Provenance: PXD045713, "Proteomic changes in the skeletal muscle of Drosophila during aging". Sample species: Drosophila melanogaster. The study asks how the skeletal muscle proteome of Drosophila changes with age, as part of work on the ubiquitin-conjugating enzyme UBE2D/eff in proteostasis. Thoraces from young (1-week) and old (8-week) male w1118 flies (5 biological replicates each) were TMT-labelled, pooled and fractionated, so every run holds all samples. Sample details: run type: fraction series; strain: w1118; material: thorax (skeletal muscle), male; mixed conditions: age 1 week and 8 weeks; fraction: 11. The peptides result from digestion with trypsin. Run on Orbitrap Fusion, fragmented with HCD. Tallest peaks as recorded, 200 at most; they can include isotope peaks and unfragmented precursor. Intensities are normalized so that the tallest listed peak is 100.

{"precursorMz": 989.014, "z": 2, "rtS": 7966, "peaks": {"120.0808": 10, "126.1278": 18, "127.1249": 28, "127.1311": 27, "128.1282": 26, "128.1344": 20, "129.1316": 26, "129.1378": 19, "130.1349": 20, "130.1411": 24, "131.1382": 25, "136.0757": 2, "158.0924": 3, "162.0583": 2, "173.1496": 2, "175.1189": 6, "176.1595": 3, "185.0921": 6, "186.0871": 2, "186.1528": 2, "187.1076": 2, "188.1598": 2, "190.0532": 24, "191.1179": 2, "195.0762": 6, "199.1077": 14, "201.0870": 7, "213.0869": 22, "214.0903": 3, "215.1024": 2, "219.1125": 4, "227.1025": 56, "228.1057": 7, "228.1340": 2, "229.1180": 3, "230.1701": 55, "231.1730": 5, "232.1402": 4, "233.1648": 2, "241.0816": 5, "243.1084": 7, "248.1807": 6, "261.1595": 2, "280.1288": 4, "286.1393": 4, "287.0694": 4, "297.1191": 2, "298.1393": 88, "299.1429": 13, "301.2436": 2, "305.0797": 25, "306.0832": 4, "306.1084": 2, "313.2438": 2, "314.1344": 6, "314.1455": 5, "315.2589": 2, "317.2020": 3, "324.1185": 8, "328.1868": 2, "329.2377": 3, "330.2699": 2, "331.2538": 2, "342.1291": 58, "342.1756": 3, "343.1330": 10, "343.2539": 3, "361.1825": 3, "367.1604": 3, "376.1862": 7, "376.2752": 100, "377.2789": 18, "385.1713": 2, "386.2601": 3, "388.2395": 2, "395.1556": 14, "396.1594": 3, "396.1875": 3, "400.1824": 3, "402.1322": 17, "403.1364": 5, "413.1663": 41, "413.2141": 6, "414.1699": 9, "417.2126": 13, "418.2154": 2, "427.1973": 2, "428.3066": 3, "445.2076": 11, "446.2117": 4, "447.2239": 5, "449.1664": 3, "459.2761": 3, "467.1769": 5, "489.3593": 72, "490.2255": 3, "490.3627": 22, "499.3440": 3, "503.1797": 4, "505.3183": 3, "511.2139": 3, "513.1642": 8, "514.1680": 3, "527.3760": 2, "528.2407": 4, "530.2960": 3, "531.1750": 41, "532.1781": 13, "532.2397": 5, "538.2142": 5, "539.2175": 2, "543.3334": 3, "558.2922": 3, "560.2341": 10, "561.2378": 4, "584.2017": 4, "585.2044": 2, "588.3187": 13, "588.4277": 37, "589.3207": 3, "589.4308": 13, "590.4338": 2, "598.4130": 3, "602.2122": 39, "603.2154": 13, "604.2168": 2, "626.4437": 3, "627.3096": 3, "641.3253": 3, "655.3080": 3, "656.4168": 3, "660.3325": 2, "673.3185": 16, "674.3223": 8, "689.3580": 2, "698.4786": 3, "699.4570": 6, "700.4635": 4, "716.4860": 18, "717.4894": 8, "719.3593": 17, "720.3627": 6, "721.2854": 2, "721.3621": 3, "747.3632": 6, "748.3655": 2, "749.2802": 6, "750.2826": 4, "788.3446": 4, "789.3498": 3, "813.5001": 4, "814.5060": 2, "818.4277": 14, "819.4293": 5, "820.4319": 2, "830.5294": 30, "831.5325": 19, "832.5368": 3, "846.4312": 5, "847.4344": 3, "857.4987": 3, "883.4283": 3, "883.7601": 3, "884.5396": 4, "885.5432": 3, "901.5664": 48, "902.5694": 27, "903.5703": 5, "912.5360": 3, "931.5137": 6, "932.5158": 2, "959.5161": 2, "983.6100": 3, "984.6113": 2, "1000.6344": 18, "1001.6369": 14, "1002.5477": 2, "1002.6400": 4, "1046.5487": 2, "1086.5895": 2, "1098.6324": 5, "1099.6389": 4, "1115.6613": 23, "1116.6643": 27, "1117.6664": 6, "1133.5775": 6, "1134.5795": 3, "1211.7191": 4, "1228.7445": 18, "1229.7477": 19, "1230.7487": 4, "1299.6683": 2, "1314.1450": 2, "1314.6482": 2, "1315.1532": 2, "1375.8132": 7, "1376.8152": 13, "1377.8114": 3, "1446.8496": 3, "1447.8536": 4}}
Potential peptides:
* [Acetyl]-M[Oxidation]DPEAFLDVANQVIK[TMT6plex] (prob. 99%)
Modified residues: acetylation on the N-terminus, oxidation on M1 and a TMT 6/10/11-plex tag on K15
Calculated mass: 1976.0128 Da
Bond coverage: 14 of 14
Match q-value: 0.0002
Species: Drosophila melanogaster
Precursor neutral mass: 1976.013 Da
Order taken from the database: none
Annotation:
y1	376.2752
int(PEA)	298.1393
y2	489.3593
int(DPE)	342.1291
int(PE)	227.1025
cleaved tag	230.1701
y6	901.5664
b4	531.1750
int(DPEA)	413.1663
b5	602.2122
y3	588.4277
y5	830.5294
tag reporter	127.1249
y8 isotope	1116.6643
tag reporter	127.1311
y6 isotope	902.5694
tag reporter	128.1282
tag reporter	129.1316
b2	305.0797
tag reporter	131.1382
tag reporter	130.1411
b1	190.0532
y8	1115.6613
y2 isotope	490.3627
int(DP)	213.0869
tag reporter	130.1349
tag reporter	128.1344
tag reporter	129.1378
y5 isotope	831.5325
y9 isotope	1229.7477
y4	716.4860
y7	1000.6344
tag reporter	126.1278
y9	1228.7445
y1 isotope	377.2789
b3	402.1322
int(PEAFLD)	673.3185
int(PE-CO)	199.1077
y7 isotope	1001.6369
int(PEA) isotope	299.1429
y3 isotope	589.4308
b4 isotope	532.1781
b5 isotope	603.2154
int(PEAF)	445.2076
imm. F	120.0808
int(DPE) isotope	343.1330
int(DPEA) isotope	414.1699
b4-H2O	513.1642
y4 isotope	717.4894
int(PEAFLD) isotope	674.3223
int(DPE-H2O)	324.1185
int(NQ)	243.1084
int(EA)	201.0870
int(PE) isotope	228.1057
int(FLD)	376.1862
y10	1375.8132
int(DP-CO)	185.0921
y4-NH3	699.4570
b6	749.2802
int(VANQ)	413.2141
y8 2nd isotope	1117.6664
int(AFLD)	447.2239
b2-CH4SO	241.0816
int(ANQ)	314.1455
b4-CH4SO	467.1769
b5-CH4SO	538.2142
y8-NH3	1098.6324
y6 2nd isotope	903.5703
cleaved tag isotope	231.1730
b3 isotope	403.1364
b2-H2O	287.0694
b5-H2O	584.2017
y9 2nd isotope	1230.7487
y9-NH3	1211.7191
y6-NH3	884.5396
b6 isotope	750.2826
int(AF)	219.1125
y5-NH3	813.5001
int(PEA-H2O)	280.1288
b2 isotope	306.0832
int(PEAF) isotope	446.2117
y4-NH3 isotope	700.4635
y8-NH3 isotope	1099.6389
a4	503.1797
y11 isotope	1447.8536
y7 2nd isotope	1002.6400
int(DVA)	286.1393
y4-H2O	698.4786
int(NQV)	342.1756
y7-NH3	983.6100
y6-NH3 isotope	885.5432
int(DVAN)	400.1824
y11	1446.8496
int(PEAFL)	558.2922
int(DP) isotope	214.0903
b4-H2O isotope	514.1680
int(LD)	229.1180
y5 2nd isotope	832.5368
int(AN-CO)	158.0924
a6	721.2854
y5-NH3 isotope	814.5060
int(QV)	228.1340
b5-H2O isotope	585.2044
int(DV-CO)	187.1076
y7-NH3 isotope	984.6113
int(AF-CO)	191.1179
int(LDV)	328.1868
y3 2nd isotope	590.4338
b5 2nd isotope	604.2168
int(FL-CO)	233.1648
int(AN)	186.0871
int(FL)	261.1595
a1	162.0583
b5-CH4SO isotope	539.2175
int(DV)	215.1024